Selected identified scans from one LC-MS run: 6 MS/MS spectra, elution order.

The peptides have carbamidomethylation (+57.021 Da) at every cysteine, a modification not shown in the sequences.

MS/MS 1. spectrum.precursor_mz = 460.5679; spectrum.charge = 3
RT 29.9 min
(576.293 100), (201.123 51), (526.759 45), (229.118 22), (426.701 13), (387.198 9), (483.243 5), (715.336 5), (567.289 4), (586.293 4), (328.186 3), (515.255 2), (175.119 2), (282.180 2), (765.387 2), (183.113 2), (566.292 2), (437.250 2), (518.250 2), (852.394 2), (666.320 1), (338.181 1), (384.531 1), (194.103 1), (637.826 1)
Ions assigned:
y1+	175.119
y3+	387.198
y3++	194.103
y4+	515.255
y5+	586.293
y6+	715.336
y7+	852.394
y7++	426.701
y8++	483.243
y9++	526.759
y10++	576.293
y10+++	384.531
b2+	229.118
b3+	328.186
y9-NH3++	518.250
y10-H2O++	567.289
a2+	201.123
internal SLH	338.181
internal VSLH	437.250
Peptide call: DLVSLHEAQPDR, probability 0.99

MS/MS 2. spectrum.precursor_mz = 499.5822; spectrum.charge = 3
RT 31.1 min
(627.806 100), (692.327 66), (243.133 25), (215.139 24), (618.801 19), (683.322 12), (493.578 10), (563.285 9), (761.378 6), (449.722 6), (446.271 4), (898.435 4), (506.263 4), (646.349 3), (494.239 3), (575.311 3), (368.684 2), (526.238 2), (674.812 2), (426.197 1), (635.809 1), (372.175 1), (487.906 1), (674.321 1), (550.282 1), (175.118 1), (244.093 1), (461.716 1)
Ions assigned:
y1+	175.118
y4+	446.271
y5+	575.311
y6+	646.349
y7+	761.378
y8+	898.435
y8++	449.722
y9++	506.263
y10++	563.285
y11++	627.806
y12++	692.327
b2+	243.133
b3+	372.175
b6++	368.684
b7++	426.197
b8++	461.716
b9++	526.238
y11-H2O++	618.801
y12-H2O++	683.322
a2+	215.139
p-H2O+++	493.578
internal EN	244.093
Peptide call: LEENIHDAESALR, probability 0.99

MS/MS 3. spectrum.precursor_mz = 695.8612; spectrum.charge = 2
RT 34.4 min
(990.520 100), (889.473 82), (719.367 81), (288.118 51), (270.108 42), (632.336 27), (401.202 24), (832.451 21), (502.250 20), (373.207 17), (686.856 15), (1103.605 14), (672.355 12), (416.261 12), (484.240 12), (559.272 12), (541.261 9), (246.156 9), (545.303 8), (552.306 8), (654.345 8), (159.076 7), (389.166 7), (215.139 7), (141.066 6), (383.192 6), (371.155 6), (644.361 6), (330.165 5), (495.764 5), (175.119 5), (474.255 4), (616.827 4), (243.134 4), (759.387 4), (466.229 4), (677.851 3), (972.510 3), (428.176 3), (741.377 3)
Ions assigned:
y1+	175.119
y2+	246.156
y4+	416.261
y5+	545.303
y6+	632.336
y7+	719.367
y8+	832.451
y9+	889.473
y10+	990.520
y10++	495.764
y11+	1103.605
y11++	552.306
y12++	616.827
b2+	159.076
b3+	288.118
b4+	401.202
b5+	502.250
b6+	559.272
b7+	672.355
b8+	759.387
y10-H2O+	972.510
b2-H2O+	141.066
b3-H2O+	270.108
b4-H2O+	383.192
b5-H2O+	484.240
b6-H2O+	541.261
b7-H2O+	654.345
b8-H2O+	741.377
a4+	373.207
a5+	474.255
a7+	644.361
p-H2O++	686.856
internal IT	215.139
internal EI	243.134
internal SEI	330.165
Peptide call: ASEITGLSSEGLAR, probability 0.99

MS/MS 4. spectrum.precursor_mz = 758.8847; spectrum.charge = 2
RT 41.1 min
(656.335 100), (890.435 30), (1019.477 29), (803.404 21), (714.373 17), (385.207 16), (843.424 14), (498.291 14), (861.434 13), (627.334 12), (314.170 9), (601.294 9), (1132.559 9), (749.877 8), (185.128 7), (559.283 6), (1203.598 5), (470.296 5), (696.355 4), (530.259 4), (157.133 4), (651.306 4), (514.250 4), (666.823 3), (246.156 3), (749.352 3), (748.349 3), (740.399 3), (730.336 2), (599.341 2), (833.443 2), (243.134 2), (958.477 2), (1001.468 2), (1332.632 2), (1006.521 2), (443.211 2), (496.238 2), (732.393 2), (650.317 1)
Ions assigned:
y2+	246.156
y5+	559.283
y6+	656.335
y7+	803.404
y8+	890.435
y9+	1019.477
y10+	1132.559
y11+	1203.598
y12+	1332.632
y12++	666.823
b2+	185.128
b3+	314.170
b4+	385.207
b5+	498.291
b6+	627.334
b8+	861.434
y9-H2O+	1001.468
b7-H2O+	696.355
b8-H2O+	843.424
a2+	157.133
a5+	470.296
a6+	599.341
a8+	833.443
p-H2O++	749.877
internal LE	243.134
internal EALE	443.211
Peptide call: ALEALESFPPSEAR, probability 0.99

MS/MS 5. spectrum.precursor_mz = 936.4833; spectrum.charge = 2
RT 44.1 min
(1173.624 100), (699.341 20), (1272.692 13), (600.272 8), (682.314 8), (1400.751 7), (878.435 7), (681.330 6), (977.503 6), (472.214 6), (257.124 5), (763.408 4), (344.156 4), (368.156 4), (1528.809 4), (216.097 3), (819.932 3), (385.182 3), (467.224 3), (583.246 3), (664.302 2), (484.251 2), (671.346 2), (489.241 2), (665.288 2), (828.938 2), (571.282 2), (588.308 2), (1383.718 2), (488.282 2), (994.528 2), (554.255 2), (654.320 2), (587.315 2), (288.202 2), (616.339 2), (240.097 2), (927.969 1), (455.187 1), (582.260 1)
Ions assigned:
y2+	288.202
y4+	488.282
y5+	616.339
y6+	763.408
y7+	878.435
y8+	977.503
y10+	1173.624
y10++	587.315
y11+	1272.692
y12+	1400.751
y13+	1528.809
y14++	828.938
b2+	216.097
b3+	344.156
b4+	472.214
b5+	600.272
b6+	699.341
b9+	994.528
y12-NH3+	1383.718
y14-H2O++	819.932
b4-NH3+	455.187
b5-H2O+	582.260
b5-NH3+	583.246
b6-H2O+	681.330
b6-NH3+	682.314
a6+	671.346
p-NH3++	927.969
internal QQ	257.124
internal QQQ	385.182
internal QQQV	484.251
Peptide call: SQQQQVPVVDFQAELR, probability 0.99

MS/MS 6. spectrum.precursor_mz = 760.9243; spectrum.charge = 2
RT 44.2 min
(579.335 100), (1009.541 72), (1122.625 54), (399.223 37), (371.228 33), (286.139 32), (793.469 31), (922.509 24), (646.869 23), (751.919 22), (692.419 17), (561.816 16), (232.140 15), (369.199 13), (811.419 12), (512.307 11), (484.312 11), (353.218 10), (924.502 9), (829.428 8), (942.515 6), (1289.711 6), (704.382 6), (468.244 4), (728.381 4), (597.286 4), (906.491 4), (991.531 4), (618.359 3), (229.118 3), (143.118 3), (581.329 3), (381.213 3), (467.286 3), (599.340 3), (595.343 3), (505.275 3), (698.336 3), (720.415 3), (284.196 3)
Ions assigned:
y2+	232.140
y3+	369.199
y5+	579.335
y6+	692.419
y7+	793.469
y8+	922.509
y9+	1009.541
y9++	505.275
y10+	1122.625
y10++	561.816
y11++	618.359
y12++	646.869
y13++	704.382
b2+	229.118
b3+	286.139
b4+	399.223
b5+	512.307
b6+	599.340
b7+	728.381
b8+	829.428
b9+	942.515
b12+	1289.711
y9-H2O+	991.531
b4-H2O+	381.213
b6-H2O+	581.329
b8-H2O+	811.419
b9-H2O+	924.502
a4+	371.228
a5+	484.312
p-H2O++	751.919
internal GIL	284.196
Peptide call: LDGILSETIPIHGR, probability 0.99

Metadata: Experimental condition: run type: standard. Fragmented by HCD. The sample consists of synthetic peptides.